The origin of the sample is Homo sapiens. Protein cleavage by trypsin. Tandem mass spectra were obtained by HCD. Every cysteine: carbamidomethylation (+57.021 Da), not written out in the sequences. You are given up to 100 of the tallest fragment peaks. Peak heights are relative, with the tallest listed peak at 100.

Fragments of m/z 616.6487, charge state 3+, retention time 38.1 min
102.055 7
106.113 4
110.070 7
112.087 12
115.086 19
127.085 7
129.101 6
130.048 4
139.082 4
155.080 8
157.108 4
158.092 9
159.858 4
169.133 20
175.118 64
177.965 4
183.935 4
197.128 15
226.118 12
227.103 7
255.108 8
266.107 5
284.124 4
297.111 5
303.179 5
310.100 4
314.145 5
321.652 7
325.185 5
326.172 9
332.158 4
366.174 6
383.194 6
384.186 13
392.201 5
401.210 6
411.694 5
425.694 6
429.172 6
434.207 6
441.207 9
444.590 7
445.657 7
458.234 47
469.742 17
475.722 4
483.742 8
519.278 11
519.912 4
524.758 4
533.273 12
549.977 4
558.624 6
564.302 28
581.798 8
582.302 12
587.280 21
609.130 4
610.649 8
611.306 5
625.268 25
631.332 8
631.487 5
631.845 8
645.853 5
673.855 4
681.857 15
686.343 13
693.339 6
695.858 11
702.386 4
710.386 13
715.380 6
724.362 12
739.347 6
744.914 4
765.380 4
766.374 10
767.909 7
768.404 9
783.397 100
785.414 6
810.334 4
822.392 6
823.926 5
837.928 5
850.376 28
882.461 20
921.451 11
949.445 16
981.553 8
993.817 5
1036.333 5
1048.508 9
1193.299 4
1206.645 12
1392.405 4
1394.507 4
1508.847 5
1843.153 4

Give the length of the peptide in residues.
Length: 16 residues.

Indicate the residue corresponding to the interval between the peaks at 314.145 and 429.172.
The observed gap, 115.027, agrees with the residue mass of aspartate (D), 115.027.

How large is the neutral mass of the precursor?
1846.924 Da, which is the difference m/z − 1.00728 multiplied by 3.

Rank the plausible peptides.
[Acetyl]-DRDGRPQVVPVEGPER
Estimated probability: 99%

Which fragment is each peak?
175.118 [y1] | 401.210 [y3] | 458.234 [y4] | 587.280 [y5] | 686.343 [y6] | 783.397 [y7] | 392.201 [y7^2] | 882.461 [y8] | 1206.645 [y11] | 710.386 [y13^2] | 767.909 [y14^2] | 564.302 [y15^3] | 314.145 [b2] | 429.172 [b3] | 321.652 [b5^2] | 739.347 [b6] | 434.207 [b7^2] | 483.742 [b8^2] | 533.273 [b9^2] | 581.798 [b10^2] | 631.332 [b11^2] | 695.858 [b12^2] | 724.362 [b13^2] | 157.108 [y1-H2O] | 158.092 [y1-NH3] | 384.186 [y3-NH3] | 441.207 [y4-NH3] | 765.380 [y7-H2O] | 766.374 [y7-NH3] | 383.194 [y7-H2O^2] | 625.268 [b5-NH3] | 850.376 [b7-NH3] | 425.694 [b7-NH3^2] | 949.445 [b8-NH3] | 1048.508 [b9-NH3] | 524.758 [b9-NH3^2] | 130.048 [a1] | 610.649 [precursor-H2O^3] | 127.085 [internal GP-CO] | 155.080 [internal GP] | 169.133 [internal VP-CO] | 197.128 [internal VP] | 226.118 [internal PQ] | 227.103 [internal PE] | 284.124 [internal EGP] | 325.185 [internal PQV] | 326.172 [internal PVE] | 102.055 [imm. E] | 112.087 [imm. R-NH3] | 768.404 [y14^2 isotope]